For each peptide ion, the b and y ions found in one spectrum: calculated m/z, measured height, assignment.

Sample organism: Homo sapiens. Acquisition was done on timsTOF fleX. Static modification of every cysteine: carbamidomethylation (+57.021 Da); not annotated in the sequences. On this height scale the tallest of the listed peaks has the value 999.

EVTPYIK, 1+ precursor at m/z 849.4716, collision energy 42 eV
> mz=520.313 int=999 y4
> mz=590.282 int=451 b5
> mz=621.361 int=682 y5
> mz=703.366 int=682 b6
> mz=720.429 int=390 y6

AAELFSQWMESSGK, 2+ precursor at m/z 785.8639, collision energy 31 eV
> mz=272.124 int=948 b3
> mz=291.166 int=441 y3
> mz=378.198 int=698 y4
> mz=385.208 int=661 b4
> mz=507.241 int=228 y5
> mz=532.277 int=573 b5
> mz=619.309 int=588 b6
> mz=638.281 int=999 y6
> mz=747.367 int=404 b7
> mz=824.361 int=463 y7
> mz=933.446 int=213 b8
> mz=952.419 int=309 y8
> mz=1039.451 int=323 y9
> mz=1064.487 int=184 b9
> mz=1186.520 int=426 y10
> mz=1299.604 int=492 y11

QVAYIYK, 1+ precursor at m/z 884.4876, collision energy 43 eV
> mz=299.171 int=999 b3
> mz=423.260 int=808 y3
> mz=462.235 int=924 b4
> mz=575.319 int=712 b5
> mz=586.324 int=372 y4
> mz=657.361 int=287 y5
> mz=738.382 int=882 b6

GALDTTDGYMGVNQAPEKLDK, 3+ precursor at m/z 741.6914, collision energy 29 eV
> mz=242.150 int=928 b3
> mz=357.177 int=322 b4
> mz=365.211 int=724 y6^2
> mz=458.225 int=496 b5
> mz=559.272 int=574 b6
> mz=665.345 int=999 y12^2
> mz=674.299 int=559 b7
> mz=729.414 int=228 y6
> mz=775.388 int=684 y14^2
> mz=800.451 int=488 y7
> mz=832.901 int=661 y15^2
> mz=883.425 int=716 y16^2
> mz=894.384 int=543 b9
> mz=928.510 int=464 y8
> mz=933.949 int=834 y17^2
> mz=991.462 int=897 y18^2
> mz=1038.981 int=385 b20^2
> mz=1048.004 int=566 y19^2

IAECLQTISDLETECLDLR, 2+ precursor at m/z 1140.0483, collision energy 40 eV
> mz=474.202 int=646 b4
> mz=587.286 int=666 b5
> mz=676.345 int=636 y5
> mz=715.344 int=434 b6
> mz=805.387 int=747 y6
> mz=816.392 int=999 b7
> mz=906.435 int=757 y7
> mz=929.476 int=616 b8
> mz=1131.535 int=767 b10
> mz=1148.562 int=535 y9
> mz=1244.619 int=515 b11
> mz=1350.621 int=474 y11
> mz=1373.662 int=202 b12
> mz=1463.705 int=484 y12
> mz=1564.752 int=363 y13

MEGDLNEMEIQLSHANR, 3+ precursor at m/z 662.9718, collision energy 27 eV
> mz=261.090 int=226 b2
> mz=318.112 int=344 b3
> mz=360.199 int=315 y3
> mz=433.139 int=387 b4
> mz=497.258 int=154 y4
> mz=546.223 int=136 b5
> mz=584.290 int=290 y5
> mz=599.803 int=398 y10^2
> mz=660.266 int=218 b6
> mz=664.325 int=240 y11^2
> mz=697.374 int=64 y6
> mz=721.346 int=444 y12^2
> mz=777.888 int=311 y13^2
> mz=789.308 int=154 b7
> mz=825.433 int=254 y7
> mz=835.402 int=408 y14^2
> mz=849.877 int=211 b15^2
> mz=863.912 int=999 y15^2
> mz=928.434 int=587 y16^2
> mz=938.517 int=222 y8
> mz=1049.391 int=172 b9
> mz=1067.559 int=172 y9
> mz=1162.475 int=215 b10
> mz=1198.600 int=172 y10
> mz=1327.642 int=43 y11

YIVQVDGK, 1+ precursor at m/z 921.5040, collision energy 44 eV
> mz=376.223 int=472 b3
> mz=418.230 int=318 y4
> mz=504.282 int=808 b4
> mz=546.288 int=354 y5
> mz=603.350 int=836 b5
> mz=645.357 int=463 y6
> mz=718.377 int=82 b6
> mz=775.398 int=999 b7

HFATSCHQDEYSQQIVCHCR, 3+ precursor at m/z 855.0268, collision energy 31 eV
> mz=356.172 int=373 b3
> mz=457.219 int=108 b4
> mz=472.209 int=999 y3
> mz=632.239 int=217 y4
> mz=1139.973 int=590 y18^2
> mz=1213.507 int=662 y19^2

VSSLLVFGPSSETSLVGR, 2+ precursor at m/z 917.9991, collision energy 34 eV
> mz=232.140 int=543 y2
> mz=331.209 int=507 y3
> mz=387.224 int=507 b4
> mz=444.293 int=622 y4
> mz=500.308 int=442 b5
> mz=531.325 int=463 y5
> mz=599.376 int=507 b6
> mz=632.373 int=514 y6
> mz=746.445 int=478 b7
> mz=761.415 int=319 y7
> mz=803.466 int=608 b8
> mz=848.447 int=449 y8
> mz=1032.532 int=384 y10
> mz=1089.553 int=999 y11
> mz=1203.626 int=463 b12
> mz=1236.622 int=376 y12
> mz=1335.690 int=217 y13
> mz=1603.858 int=65 b16

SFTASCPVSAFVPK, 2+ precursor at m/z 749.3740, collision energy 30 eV
> mz=235.108 int=103 b2
> mz=244.166 int=694 y2
> mz=336.155 int=192 b3
> mz=343.234 int=258 y3
> mz=407.193 int=291 b4
> mz=490.302 int=380 y4
> mz=494.225 int=267 b5
> mz=648.372 int=272 y6
> mz=654.255 int=999 b6
> mz=747.440 int=253 y7
> mz=751.308 int=469 b7
> mz=844.493 int=896 y8
> mz=850.376 int=403 b8
> mz=937.408 int=188 b9
> mz=1004.523 int=380 y9
> mz=1008.445 int=291 b10
> mz=1091.555 int=685 y10
> mz=1155.514 int=272 b11
> mz=1162.593 int=244 y11
> mz=1254.582 int=380 b12
> mz=1263.640 int=244 y12

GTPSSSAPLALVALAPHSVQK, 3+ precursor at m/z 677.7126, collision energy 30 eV
> mz=299.669 int=715 y5^2
> mz=343.161 int=609 b4
> mz=348.195 int=999 y6^2
> mz=430.193 int=439 b5
> mz=440.256 int=536 y8^2
> mz=461.272 int=398 y4
> mz=475.775 int=520 y9^2
> mz=517.225 int=780 b6
> mz=525.309 int=609 y10^2
> mz=581.851 int=561 y11^2
> mz=588.262 int=552 b7
> mz=617.369 int=577 y12^2
> mz=695.383 int=967 y6
> mz=722.438 int=227 y14^2
> mz=757.956 int=577 y15^2
> mz=766.421 int=918 y7
> mz=801.472 int=642 y16^2
> mz=844.988 int=479 y17^2
> mz=879.505 int=382 y8
> mz=888.504 int=496 y18^2
> mz=937.031 int=496 y19^2
> mz=943.013 int=869 b20^2
> mz=950.542 int=552 y9
> mz=982.520 int=366 b11
> mz=1049.610 int=366 y10
> mz=1162.694 int=357 y11
> mz=1346.815 int=512 y13

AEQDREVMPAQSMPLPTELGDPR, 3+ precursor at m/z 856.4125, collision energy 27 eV
> mz=272.172 int=777 y2
> mz=442.727 int=414 y8^2
> mz=547.796 int=614 y10^2
> mz=557.304 int=607 y5
> mz=613.316 int=621 y11^2
> mz=628.290 int=592 b11^2
> mz=656.832 int=784 y12^2
> mz=671.806 int=762 b12^2
> mz=720.861 int=370 y13^2
> mz=729.316 int=681 b6
> mz=737.327 int=940 b13^2
> mz=785.853 int=488 b14^2
> mz=804.906 int=562 y15^2
> mz=828.385 int=511 b7
> mz=842.395 int=880 b15^2
> mz=870.426 int=570 y16^2
> mz=884.447 int=259 y8
> mz=941.445 int=81 b17^2
> mz=959.425 int=340 b8
> mz=997.531 int=422 y9
> mz=1062.509 int=999 b19^2
> mz=1094.584 int=496 y10
> mz=1127.515 int=377 b10
> mz=1148.533 int=570 b21^2
> mz=1255.574 int=148 b11
> mz=1312.657 int=207 y12
> mz=1473.646 int=651 b13